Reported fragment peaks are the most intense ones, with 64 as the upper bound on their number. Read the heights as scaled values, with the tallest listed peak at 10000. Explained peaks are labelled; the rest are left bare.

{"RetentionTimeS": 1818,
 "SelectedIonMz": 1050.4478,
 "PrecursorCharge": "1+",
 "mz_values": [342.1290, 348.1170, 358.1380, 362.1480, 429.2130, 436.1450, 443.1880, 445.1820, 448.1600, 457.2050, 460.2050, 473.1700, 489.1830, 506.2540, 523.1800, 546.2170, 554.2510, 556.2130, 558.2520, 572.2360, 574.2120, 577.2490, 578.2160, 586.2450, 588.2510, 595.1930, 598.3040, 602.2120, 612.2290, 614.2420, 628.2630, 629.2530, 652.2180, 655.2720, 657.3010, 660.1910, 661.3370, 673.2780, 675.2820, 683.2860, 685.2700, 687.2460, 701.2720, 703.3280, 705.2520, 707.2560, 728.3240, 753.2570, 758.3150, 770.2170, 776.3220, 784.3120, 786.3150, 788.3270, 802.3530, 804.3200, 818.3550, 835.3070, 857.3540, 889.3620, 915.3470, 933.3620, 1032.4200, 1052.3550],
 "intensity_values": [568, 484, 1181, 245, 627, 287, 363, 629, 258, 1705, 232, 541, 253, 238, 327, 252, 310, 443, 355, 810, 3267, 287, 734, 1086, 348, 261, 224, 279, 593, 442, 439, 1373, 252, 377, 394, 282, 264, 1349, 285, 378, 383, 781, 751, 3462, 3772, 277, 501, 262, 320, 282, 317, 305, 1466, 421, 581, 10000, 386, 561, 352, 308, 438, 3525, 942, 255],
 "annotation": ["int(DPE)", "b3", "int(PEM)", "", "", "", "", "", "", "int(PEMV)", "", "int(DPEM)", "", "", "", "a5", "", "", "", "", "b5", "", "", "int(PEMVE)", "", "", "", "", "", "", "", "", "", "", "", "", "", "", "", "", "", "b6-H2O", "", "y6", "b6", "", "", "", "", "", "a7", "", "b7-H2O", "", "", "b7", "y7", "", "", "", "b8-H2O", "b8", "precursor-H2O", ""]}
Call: MTDPEMVEV
Match confidence: 0.99
Competing matches: n/a
Theoretical neutral mass: 1049.4409 Da
Mass error: -0.4 ppm
Source protein: A-kinase anchor protein 13 (AKAP13, Q12802)
Location: 2305-2313
Order taken from the database: M1-T2, P4-E5

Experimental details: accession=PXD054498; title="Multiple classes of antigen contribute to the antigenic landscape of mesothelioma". Material from Homo sapiens was analysed. Conditions of this sample: material: pleural effusion cells; clinical group: epithelioid malignant pleural mesothelioma; extract: HLA class I peptides (W6/32 immunoprecipitation). The peptides under study were measured in the absence of a protease digestion step. MS used: Bruker Daltonics timsTOF series.